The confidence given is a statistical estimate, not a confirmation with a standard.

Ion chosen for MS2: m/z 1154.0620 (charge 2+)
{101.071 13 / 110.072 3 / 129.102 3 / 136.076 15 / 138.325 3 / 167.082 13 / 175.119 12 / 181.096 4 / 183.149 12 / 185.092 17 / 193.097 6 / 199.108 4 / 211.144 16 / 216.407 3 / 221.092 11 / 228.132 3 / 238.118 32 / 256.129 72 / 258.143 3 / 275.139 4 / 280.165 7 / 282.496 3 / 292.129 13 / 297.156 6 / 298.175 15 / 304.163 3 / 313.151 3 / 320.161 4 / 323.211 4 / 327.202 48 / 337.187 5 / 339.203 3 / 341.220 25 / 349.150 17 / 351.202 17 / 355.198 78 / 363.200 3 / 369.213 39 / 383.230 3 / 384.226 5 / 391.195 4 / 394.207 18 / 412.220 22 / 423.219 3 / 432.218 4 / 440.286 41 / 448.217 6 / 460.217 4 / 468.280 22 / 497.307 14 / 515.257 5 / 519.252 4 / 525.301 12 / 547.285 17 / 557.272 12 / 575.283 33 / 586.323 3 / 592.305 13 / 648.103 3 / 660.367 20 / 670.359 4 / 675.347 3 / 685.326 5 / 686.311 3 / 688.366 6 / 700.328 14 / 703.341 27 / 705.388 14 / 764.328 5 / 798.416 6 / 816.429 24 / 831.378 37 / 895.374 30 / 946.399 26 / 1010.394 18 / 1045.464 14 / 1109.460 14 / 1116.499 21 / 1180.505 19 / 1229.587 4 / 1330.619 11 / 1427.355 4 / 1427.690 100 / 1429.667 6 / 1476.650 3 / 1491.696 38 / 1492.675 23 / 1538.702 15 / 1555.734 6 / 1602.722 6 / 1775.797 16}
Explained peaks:
175.119 y1+ +R
304.163 y2+ +E
432.218 y3+ +Q
764.328 y6+ +GQM(ox)
895.374 y7+ +M
1010.394 y8+ +D
1109.460 y9+ +V
1180.505 y10+ +A
1491.696 y13+ +PTL
211.144 b2+ +IP
298.175 b3+ +S
369.213 b4+ +A
468.280 b5+ +V
525.301 b6+ +G
688.366 b7+ +Y
816.429 b8+ +Q
515.257 y4-CH4SO+
831.378 y7-CH4SO+
946.399 y8-CH4SO+
1045.464 y9-CH4SO+
1229.587 y11-CH4SO+
1427.690 y13-CH4SO+
1602.722 y14-NH3+
280.165 b3-H2O+
351.202 b4-H2O+
670.359 b7-H2O+
798.416 b8-H2O+
183.149 a2+
341.220 a4+
440.286 a5+
497.307 a6+
660.367 a7+
228.132 int. AVG
238.118 int. PSA-H2O
256.129 int. PSA
258.143 int. SAV
320.161 int. VGY
349.150 int. GYQ
355.198 int. PSAV
383.230 int. PTLA
391.195 int. AVGY
412.220 int. PSAVG
448.217 int. VGYQ
575.283 int. PSAVGY
101.071 Q immonium
136.076 Y immonium
Assignment: IPSAVGYQPTLAVDMGQM(ox)QER
Est. probability: 95%
Mods: oxidation on M18 | Molecular formula: C98H159N27O33S2 | Error: +2.6 ppm | Intensity explained: 69% | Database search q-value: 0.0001 | Source protein: ATP synthase subunit beta, mitochondrial (atp-2, P23704) | Location: 313-333 | Organism: Neurospora crassa

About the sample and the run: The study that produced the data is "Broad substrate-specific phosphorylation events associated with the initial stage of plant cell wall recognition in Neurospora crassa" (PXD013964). The sample was taken from Neurospora crassa. Sample conditions: strain: FGSC 2489; genotype: wild type; medium: Vogel's salts, pre-grown on 2% sucrose; treatment: glucomannodextrins; dose: 2 mM; time: 2 minute. The enzyme used for digestion was trypsin. The experiment used Q Exactive as its mass spectrometer.